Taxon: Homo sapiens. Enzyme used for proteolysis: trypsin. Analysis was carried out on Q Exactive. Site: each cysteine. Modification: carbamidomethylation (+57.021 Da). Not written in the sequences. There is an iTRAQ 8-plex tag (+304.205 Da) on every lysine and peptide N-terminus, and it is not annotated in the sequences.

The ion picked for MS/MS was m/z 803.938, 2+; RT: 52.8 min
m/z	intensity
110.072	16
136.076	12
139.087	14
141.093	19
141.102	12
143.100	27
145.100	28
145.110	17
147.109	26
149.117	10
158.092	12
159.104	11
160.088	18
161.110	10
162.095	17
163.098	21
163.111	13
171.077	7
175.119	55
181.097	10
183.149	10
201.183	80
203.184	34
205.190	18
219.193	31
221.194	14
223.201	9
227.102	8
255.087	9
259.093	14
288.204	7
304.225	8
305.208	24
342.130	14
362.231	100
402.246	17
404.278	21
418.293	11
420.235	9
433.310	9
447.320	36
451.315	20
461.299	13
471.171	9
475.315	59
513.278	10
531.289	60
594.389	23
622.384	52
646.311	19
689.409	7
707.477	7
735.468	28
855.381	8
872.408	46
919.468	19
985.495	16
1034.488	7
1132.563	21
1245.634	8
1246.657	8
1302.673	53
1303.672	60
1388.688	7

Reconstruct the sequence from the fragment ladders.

For precursor m/z 803.938 and charge 2+: neutral mass 1605.861 Da.

Series: y; read from: C-terminus; start: water plus a proton (19.018):
y1 175.119: +156.101 = R
y2 288.204: +113.085 = L/I
y3 402.246: +114.042 = N
y4 531.289: +129.043 = E
y5 646.311: +115.022 = D
y7 872.408: +226.097 = a gap that may be E + P (this step gives no order)
y8 985.495: +113.087 = L/I
y9 1132.563: +147.068 = F
y10 1245.634: +113.071 = L/I
MH+ - last y ion: 361.23 = G with the terminal +304.21

b series, reading in from the N-terminus, initial value a proton (1.007):
b1 362.231: +361.224 = G with the terminal +304.21
b2 475.315: +113.084 = L/I
b3 622.384: +147.069 = F
b4 735.468: +113.084 = L/I

Reading, N- to C-terminus: GLFL<gap 226.097>DENLR (unresolved stretches are given as masses). Leu and Ile weigh the same, so both are written L.

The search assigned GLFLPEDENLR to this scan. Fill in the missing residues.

PE weighs 226.095, for the gap of 226.097.
Whole peptide: calculated 1605.867 Da, measured 1605.861.

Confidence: very high
Annotated peaks:
b1: 362.231
b9-NH3 13C: 1303.672
y4: 531.289
b2: 475.315
y1: 175.119
b9-NH3: 1302.673
b3: 622.384
y7: 872.408
a2: 447.320
b4: 735.468
a3: 594.389
y9: 1132.563
y5: 646.311
y3: 402.246
y8: 985.495
int PED: 342.130
y1-NH3: 158.092
y4-H2O: 513.278
int PEDE: 471.171
y10: 1245.634
y7-NH3: 855.381
int PE: 227.102
y2: 288.204
a4: 707.477